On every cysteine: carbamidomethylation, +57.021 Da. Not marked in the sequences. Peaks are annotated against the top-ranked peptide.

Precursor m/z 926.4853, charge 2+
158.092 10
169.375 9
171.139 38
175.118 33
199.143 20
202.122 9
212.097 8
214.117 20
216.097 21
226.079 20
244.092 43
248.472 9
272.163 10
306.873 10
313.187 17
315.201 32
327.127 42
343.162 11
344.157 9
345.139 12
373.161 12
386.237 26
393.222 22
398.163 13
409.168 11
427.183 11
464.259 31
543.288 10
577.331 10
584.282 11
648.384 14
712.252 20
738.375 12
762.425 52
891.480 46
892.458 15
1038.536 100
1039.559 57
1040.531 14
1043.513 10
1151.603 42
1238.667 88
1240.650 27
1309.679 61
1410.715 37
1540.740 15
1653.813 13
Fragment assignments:
175.118	y1
393.222	y3
464.259	y4
648.384	y6
762.425	y7
891.480	y8
1038.536	y9
1151.603	y10
1238.667	y11
1309.679	y12
1410.715	y13
1653.813	y15
199.143	b2
313.187	b3
543.288	b5
158.092	y1-NH3
214.117	int(VN)
216.097	int(NE-CO)
226.079	int(NE-H2O)
244.092	int(NE)
327.127	int(NET-H2O)
343.162	int(VNE)
345.139	int(NET)
Putative peptide: VVNETASLFENALAFAR, near certain
Modified residues: none; Molecular formula: C83H130N22O26; Calculated monoisotopic mass: 1850.9527 Da; Bonds covered: 13 of 16; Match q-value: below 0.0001; Protein's organism: Streptococcus pneumoniae; Order taken from the database: A12-L13, F15-A16

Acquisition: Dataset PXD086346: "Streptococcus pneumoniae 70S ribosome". The biological source of the sample is Streptococcus pneumoniae TIGR4. Recorded for this sample: strain: TIGR4; material: purified 70S ribosome; extract: in-gel trypsin digest, three gel slices. Protein cleavage by trypsin. Data acquired on Q Exactive HF.